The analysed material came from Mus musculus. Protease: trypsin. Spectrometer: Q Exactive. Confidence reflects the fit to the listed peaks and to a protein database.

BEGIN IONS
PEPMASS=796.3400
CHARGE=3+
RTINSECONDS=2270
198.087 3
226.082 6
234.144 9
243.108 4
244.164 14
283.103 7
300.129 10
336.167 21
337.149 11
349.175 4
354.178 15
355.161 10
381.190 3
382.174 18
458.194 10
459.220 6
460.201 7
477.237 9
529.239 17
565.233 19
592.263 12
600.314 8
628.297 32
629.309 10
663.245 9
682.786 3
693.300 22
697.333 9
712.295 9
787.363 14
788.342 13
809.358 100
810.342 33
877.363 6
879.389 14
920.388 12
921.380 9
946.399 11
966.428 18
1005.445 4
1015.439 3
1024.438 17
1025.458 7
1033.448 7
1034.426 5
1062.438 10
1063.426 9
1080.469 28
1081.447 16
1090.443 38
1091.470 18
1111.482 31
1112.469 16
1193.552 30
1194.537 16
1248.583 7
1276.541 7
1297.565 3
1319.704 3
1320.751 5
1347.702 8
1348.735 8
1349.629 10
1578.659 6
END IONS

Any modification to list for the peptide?
Yes, the peptide bears carbamidomethylation on C7 and carbamidomethylation on C18.

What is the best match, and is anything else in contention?
ERGDAVC(cam)TGSGWSSQPFC(cam)EEK [0.99]

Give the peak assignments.
y4 at 565.233; y5 at 712.295; y6 at 809.358; y8 at 1024.438; y9 at 1111.482; y10 at 1297.565; b4 at 458.194; b5 at 529.239; b6 at 628.297; b7 at 788.342; b9 at 946.399; b10 at 1033.448; b11 at 1090.443; b12 at 1276.541; b15 at 1578.659; y7-NH3 at 920.388; y7-H2O++ at 460.201; y16-NH3++ at 921.380; b10-H2O at 1015.439; a6 at 600.314; a10 at 1005.445; int. PFC(cam)EE at 663.245

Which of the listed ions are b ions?
b4, b5, b6, b7, b9, b10, b11, b12 and b15.

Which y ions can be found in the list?
y4, y5, y6, y8, y9 and y10.

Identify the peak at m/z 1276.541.
m/z: 1276.541 | Ion: b12 | Description: the first 12 residues (ERGDAVCTGSGW), charge 1+